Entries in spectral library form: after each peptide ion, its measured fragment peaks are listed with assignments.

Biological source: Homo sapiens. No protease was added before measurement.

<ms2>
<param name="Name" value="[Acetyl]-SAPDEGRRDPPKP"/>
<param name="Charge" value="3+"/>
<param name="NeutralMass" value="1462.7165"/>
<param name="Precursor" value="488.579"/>
<mz>102.055 110.072 116.071 120.081 126.055 127.039 127.087 128.071 129.102 130.050 130.087 131.081 136.076 138.055 141.102 144.065 145.050 145.097 147.113 155.081 156.077 170.093 171.076 173.092 175.120 183.076 188.071 189.088 195.113 212.140 213.086 213.122 226.122 226.155 244.168 260.149 272.135 307.654 323.208 341.218 372.225 405.181 413.223 413.694 418.996 438.271 449.213 468.755 473.246 477.745 513.734 526.279 574.795 583.800 597.277 610.243 632.326 667.843 674.837 734.293 740.383 809.353 826.380 1009.436</mz>
<intensity>12 21 100 6 9 6 6 5 48 11 8 4 4 4 4 4 5 6 6 6 16 6 8 6 5 16 4 6 6 4 5 4 4 36 8 15 6 8 49 13 4 7 4 11 7 36 6 7 7 8 17 6 11 6 4 5 10 4 4 5 4 8 8 4</intensity>
<annotation>"a_1" "" "y_1" "" "" "" "" "" "" "b_1" "" "" "" "" "" "" "" "" "" "" "" "" "" "a_2" "" "b_2-H2O" "" "" "" "" "" "" "" "y_2-H2O" "y_2" "" "" "" "y_3-H2O" "y_3" "" "" "" "" "" "y_4" "" "" "" "" "b_9(2+)" "" "y_10-H2O(2+)" "y_10(2+)" "" "" "y_11(2+)" "y_12(2+)" "b_12(2+)" "" "" "" "" "b_9-NH3"</annotation>
</ms2>
Probability correct: 0.99